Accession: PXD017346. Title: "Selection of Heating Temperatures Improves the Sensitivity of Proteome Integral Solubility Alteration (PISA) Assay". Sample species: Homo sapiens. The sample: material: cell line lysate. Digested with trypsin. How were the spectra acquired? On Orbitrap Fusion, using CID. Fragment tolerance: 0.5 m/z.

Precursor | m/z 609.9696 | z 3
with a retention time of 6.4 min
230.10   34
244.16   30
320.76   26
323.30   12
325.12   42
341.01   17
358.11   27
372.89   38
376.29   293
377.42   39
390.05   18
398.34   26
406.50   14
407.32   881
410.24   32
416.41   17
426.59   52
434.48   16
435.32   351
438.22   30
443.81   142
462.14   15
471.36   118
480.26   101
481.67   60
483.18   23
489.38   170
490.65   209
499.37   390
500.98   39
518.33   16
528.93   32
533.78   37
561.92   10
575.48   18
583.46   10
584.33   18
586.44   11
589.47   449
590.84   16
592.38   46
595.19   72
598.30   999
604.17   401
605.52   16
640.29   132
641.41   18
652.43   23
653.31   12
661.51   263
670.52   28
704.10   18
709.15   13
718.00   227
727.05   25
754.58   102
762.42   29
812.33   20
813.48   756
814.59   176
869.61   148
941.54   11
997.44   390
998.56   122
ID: (tmt)-SYC(cam)NDQS(-h2o)TGDIK(tmt)
Certainty: 80%
Competing matches: (tmt)-SYC(cam)NDQST(-h2o)GDIK(tmt) (confidence 10%)
These differ only in where the modification sits.
Protein's organism: Homo sapiens
Measured neutral mass: 1826.887 Da
Annotation for the first candidate: 376.29 [y1]; 377.42 [y1 isotope]; 407.32 [y6-18(2+)]; 435.32 [b5(2+)]; 471.36 [y2-18 or y7-18(2+)]; 480.26 [b2 or y7(2+)]; 489.38 [y2]; 499.37 [b6(2+)]; 528.93 [y8-18(2+)]; 533.78 [b7(2+)]; 604.17 [precursor-18(3+)]; 640.29 [b3]; 641.41 [b3 isotope]; 661.51 [y4]; 670.52 [b10(2+)]; 718.00 [b11-18(2+)]; 727.05 [b11(2+)]; 762.42 [y5]; 997.44 [b6]; 998.56 [b6 isotope]